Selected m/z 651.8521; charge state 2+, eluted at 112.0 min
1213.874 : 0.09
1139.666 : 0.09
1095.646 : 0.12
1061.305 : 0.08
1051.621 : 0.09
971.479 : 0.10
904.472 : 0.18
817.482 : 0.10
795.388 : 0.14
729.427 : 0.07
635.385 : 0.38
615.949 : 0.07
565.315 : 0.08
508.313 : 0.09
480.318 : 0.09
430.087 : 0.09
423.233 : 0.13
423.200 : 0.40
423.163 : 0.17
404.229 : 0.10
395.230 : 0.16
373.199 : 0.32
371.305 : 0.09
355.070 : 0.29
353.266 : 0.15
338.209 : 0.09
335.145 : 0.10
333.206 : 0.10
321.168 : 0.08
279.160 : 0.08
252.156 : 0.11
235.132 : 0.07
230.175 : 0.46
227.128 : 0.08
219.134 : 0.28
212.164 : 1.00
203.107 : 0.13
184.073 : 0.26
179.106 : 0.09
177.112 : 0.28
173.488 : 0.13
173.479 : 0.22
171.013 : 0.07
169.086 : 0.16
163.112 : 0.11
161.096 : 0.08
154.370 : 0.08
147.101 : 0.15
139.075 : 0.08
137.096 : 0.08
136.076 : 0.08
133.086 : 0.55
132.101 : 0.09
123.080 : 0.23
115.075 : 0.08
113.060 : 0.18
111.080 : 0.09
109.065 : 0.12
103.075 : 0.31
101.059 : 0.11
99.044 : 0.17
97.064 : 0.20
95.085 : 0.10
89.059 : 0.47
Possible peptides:
* [-17.0265]-QLIGIQDGYLSL: 90%
Molecular formula: C60H95N13O19 | Matched intensity: 10% | Cleavages seen: 6 of 11 | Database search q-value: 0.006 | Order not fixed by the main ion series: Q1-I3, Q6-Y9
What each peak is:
1213.874 : 0.09 n/a
1139.666 : 0.09 n/a
1095.646 : 0.12 n/a
1061.305 : 0.08 n/a
1051.621 : 0.09 n/a
971.479 : 0.10 b9
904.472 : 0.18 n/a
817.482 : 0.10 n/a
795.388 : 0.14 y7
729.427 : 0.07 n/a
635.385 : 0.38 n/a
615.949 : 0.07 n/a
565.315 : 0.08 n/a
508.313 : 0.09 b5
480.318 : 0.09 a5
430.087 : 0.09 n/a
423.233 : 0.13 n/a
423.200 : 0.40 n/a
423.163 : 0.17 n/a
404.229 : 0.10 n/a
395.230 : 0.16 b4
373.199 : 0.32 n/a
371.305 : 0.09 n/a
355.070 : 0.29 n/a
353.266 : 0.15 n/a
338.209 : 0.09 b3
335.145 : 0.10 n/a
333.206 : 0.10 n/a
321.168 : 0.08 n/a
279.160 : 0.08 n/a
252.156 : 0.11 n/a
235.132 : 0.07 n/a
230.175 : 0.46 n/a
227.128 : 0.08 n/a
219.134 : 0.28 y2
212.164 : 1.00 n/a
203.107 : 0.13 n/a
184.073 : 0.26 n/a
179.106 : 0.09 n/a
177.112 : 0.28 n/a
173.488 : 0.13 n/a
173.479 : 0.22 n/a
171.013 : 0.07 n/a
169.086 : 0.16 n/a
163.112 : 0.11 n/a
161.096 : 0.08 n/a
154.370 : 0.08 n/a
147.101 : 0.15 n/a
139.075 : 0.08 n/a
137.096 : 0.08 n/a
136.076 : 0.08 imm(Y)
133.086 : 0.55 n/a
132.101 : 0.09 y1
123.080 : 0.23 n/a
115.075 : 0.08 n/a
113.060 : 0.18 n/a
111.080 : 0.09 n/a
109.065 : 0.12 n/a
103.075 : 0.31 n/a
101.059 : 0.11 n/a
99.044 : 0.17 n/a
97.064 : 0.20 n/a
95.085 : 0.10 n/a
89.059 : 0.47 n/a

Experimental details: The analysed material came from Homo sapiens. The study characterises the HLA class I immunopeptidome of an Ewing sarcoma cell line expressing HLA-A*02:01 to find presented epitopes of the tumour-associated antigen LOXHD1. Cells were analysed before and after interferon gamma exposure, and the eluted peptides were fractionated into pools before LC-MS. Experimental condition: run type: fraction series; strain: SK-N-MC expressing HLA-A*02:01; material: cells; health: Ewing sarcoma; treatment: interferon gamma; dose: 100 IU/mL; time: 24 h; extract: HLA class I peptides (bb7.2 immunoprecipitation); fraction: 4. The peptides were not produced by a protease digestion step. Which instrument and fragmentation? Orbitrap Fusion and HCD.